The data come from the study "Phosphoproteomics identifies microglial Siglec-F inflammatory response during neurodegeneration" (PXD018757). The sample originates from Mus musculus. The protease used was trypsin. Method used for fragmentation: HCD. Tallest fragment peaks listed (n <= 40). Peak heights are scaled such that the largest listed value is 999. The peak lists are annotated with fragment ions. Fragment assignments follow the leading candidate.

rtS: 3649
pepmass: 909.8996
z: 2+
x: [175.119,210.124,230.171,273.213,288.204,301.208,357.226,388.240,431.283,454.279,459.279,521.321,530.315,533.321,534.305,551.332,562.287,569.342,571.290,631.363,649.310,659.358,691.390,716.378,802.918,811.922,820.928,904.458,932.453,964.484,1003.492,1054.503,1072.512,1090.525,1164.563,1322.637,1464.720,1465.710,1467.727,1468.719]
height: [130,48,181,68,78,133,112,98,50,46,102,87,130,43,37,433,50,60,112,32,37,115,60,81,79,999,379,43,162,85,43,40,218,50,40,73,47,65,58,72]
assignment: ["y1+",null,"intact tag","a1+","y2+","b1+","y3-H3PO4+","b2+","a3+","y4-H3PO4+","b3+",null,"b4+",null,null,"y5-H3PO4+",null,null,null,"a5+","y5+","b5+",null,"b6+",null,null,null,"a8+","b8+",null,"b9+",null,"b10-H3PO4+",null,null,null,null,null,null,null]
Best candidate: [TMT6plex]-ASAAEGSEAS[Phospho]PPS[Phospho]LR
Confidence in the match: 99%
PTMs: a TMT 6/10/11-plex tag on the N-terminus, phosphorylation on S10 and phosphorylation on S13
Molecular formula: C66[13C]4H118N19[15N]O32P2
Explained intensity: 48%
Bonds covered: 11 of 14
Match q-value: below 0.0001
Species: Mus musculus
Observed mass: 1817.785 Da